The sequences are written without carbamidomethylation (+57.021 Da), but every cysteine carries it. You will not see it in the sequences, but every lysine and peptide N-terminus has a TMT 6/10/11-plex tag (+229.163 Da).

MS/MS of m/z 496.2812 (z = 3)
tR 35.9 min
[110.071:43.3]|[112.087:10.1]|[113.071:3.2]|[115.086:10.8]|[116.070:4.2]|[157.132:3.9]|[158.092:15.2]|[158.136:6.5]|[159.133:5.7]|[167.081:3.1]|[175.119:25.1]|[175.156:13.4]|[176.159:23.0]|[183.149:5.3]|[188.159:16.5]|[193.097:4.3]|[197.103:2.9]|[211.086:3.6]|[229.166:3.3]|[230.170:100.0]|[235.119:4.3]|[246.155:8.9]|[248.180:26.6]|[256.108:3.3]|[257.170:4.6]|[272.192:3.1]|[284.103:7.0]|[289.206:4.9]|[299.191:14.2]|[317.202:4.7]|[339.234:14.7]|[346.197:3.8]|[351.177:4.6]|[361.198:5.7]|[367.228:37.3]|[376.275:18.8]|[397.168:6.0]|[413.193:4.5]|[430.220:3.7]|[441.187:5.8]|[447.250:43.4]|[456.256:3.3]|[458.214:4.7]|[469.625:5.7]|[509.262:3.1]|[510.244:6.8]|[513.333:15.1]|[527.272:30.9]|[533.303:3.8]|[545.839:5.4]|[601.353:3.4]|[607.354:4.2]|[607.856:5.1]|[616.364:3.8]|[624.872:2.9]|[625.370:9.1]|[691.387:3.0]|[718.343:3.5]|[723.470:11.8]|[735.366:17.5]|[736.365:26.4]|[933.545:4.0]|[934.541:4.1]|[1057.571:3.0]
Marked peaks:
  376.28 y1+
  513.33 y2+
  257.17 y2++
  723.47 y4+
  545.84 y8++
  397.17 b1+
  110.07 Imm-H
  112.09 Imm-R-NH3
  230.17 intact tag
Likeliest peptide: S[Phospho]PGGRPIHK (0.90)
Mods: phosphorylation on S1
Elemental formula: C57[13C]8H110N17[15N]2O18P
Calculated monoisotopic mass: 1485.8223 Da
Intensity explained: 30%
Bonds covered: 4 of 8
Species: Homo sapiens
Measured neutral mass: 1485.822 Da
Residues whose order the peaks leave open: P2-R5, P6-I7

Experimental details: Organism(s): Homo sapiens. Conditions of this sample: strain: KKU-100; material: biliary tract cancer cells; extract: IMAC phosphopeptide enrichment. The protein sample was treated with trypsin for digestion. Acquisition instrument: Q Exactive.